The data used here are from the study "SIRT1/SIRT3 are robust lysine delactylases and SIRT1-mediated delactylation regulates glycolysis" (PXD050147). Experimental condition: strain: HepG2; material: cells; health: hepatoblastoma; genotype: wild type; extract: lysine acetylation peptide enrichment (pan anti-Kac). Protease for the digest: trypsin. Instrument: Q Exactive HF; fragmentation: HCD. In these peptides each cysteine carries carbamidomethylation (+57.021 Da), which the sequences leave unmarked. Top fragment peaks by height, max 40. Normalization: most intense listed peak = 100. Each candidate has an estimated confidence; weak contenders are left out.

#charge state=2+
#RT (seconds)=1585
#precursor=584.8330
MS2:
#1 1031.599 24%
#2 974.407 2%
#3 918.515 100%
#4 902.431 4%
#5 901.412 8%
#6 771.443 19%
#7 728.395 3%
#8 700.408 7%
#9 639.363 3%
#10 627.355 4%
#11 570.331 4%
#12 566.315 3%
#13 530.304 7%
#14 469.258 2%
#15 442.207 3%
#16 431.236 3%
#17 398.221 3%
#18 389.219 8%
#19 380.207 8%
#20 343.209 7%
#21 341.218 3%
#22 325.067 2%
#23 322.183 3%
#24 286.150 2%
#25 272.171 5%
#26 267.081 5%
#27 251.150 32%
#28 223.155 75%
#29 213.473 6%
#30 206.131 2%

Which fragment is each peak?
- 431.236: y3 +QQR
- 530.304: y4 +V
- 700.408: y5 +K[Acetyl]
- 771.443: y6 +A
- 918.515: y7 +F
- 1031.599: y8 +I
- 251.150: b2 +HI
- 398.221: b3 +F
- 469.258: b4 +A
- 639.363: b5 +K[Acetyl]
- 286.150: y2-NH3
- 380.207: b3-H2O
- 223.155: a2
- 341.218: int. AK[Acetyl]V
- 389.219: int. FAK[Acetyl]

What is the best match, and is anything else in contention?
HIFAK[Acetyl]VQQR
ID confidence: confident
Other possibilities: -